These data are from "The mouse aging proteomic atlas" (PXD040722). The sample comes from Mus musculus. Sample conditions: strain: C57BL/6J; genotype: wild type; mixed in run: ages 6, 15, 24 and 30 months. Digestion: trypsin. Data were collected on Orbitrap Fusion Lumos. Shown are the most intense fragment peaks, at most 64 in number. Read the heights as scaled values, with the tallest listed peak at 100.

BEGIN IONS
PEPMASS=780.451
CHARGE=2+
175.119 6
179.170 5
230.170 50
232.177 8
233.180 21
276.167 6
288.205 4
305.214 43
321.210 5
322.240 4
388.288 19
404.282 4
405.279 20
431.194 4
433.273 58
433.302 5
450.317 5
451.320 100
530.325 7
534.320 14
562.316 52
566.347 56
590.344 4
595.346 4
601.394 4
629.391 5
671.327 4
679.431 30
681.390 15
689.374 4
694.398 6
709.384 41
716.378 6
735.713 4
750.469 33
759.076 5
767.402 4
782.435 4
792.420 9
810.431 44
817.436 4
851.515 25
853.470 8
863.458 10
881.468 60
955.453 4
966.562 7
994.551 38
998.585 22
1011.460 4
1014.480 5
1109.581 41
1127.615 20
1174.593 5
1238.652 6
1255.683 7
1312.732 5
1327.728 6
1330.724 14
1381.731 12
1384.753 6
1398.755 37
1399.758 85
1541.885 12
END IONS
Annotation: 451.320 y(1), 566.347 y(2), 679.431 y(3), 750.469 y(4), 851.515 y(5), 998.585 y(6), 433.273 b(1), 562.316 b(2), 709.384 b(3), 810.431 b(4), 881.468 b(5), 994.551 b(6), 1109.581 b(7), 792.420 b(4)-H2O, 863.458 b(5)-H2O, 405.279 a(1), 534.320 a(2), 681.390 a(3), 782.435 a(4), 853.470 a(5), 966.562 a(6), 305.214 whole tag
Peptide call: (tmtpro)-QEFTAIDK(tmtpro)
Estimated probability: 99%
Other possibilities: -
Mods: a TMTpro tag on the N-terminus and a TMTpro tag on K8
Explained intensity: 62%
Backbone bonds with an ion: 7 of 7
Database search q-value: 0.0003
Protein: Arf-GAP with dual PH domain-containing protein 2 (Adap2, Q8R2V5)
Location: 120-127
Measured neutral mass: 1558.887 Da
Order not fixed by the main ion series: none